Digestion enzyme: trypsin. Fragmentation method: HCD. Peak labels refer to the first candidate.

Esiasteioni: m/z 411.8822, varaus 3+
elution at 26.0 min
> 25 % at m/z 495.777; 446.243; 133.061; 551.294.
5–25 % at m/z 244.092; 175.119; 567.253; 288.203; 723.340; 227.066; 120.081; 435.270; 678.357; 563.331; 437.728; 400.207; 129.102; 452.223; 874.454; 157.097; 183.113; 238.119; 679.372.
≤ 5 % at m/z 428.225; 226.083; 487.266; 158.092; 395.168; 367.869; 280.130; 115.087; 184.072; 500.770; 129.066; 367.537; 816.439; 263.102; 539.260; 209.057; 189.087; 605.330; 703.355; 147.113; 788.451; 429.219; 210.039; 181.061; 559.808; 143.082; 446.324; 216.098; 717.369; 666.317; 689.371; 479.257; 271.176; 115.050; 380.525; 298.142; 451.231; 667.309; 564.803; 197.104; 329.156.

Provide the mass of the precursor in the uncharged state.
A neutral mass of 1232.625 Da follows from (m/z − 1.00728) × 3.

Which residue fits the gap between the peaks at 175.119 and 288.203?
A residue mass of 113.084, that of leucine or isoleucine (L/I), matches the observed gap of 113.084.

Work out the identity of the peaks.
175.119 -> y1 +R | 288.203 -> y2 +L | 435.270 -> y3 +F | 563.331 -> y4 +Q | 678.357 -> y5 +D | 446.243 -> y7++ +GR | 495.777 -> y8++ +V | 559.808 -> y9++ +Q | 244.092 -> b2 +DQ | 158.092 -> y1-NH3 | 271.176 -> y2-NH3 | 816.439 -> y6-H2O | 874.454 -> y7-NH3 | 437.728 -> y7-NH3++ | 487.266 -> y8-NH3++ | 551.294 -> y9-NH3++ | 226.083 -> b2-H2O | 227.066 -> b2-NH3 | 539.260 -> b5-NH3 | 216.098 -> a2 | 129.102 -> VG-CO internal | 157.097 -> VG internal | 329.156 -> GRD internal | 428.225 -> VGRD internal | 120.081 -> imm F

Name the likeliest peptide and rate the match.
DQVGRDQFLR 99%

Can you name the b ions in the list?
b2.

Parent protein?
Regulator of G-protein signaling 6 (RGS6, P49758, Homo sapiens), residues 343 to 352 (not unique: other genes encoding it, 1).

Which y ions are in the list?
y1, y2, y3, y4, y5, y7, y8 and y9.

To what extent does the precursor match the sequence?
The calculated m/z equals 411.8827; accordingly, the error equals -1.1 ppm.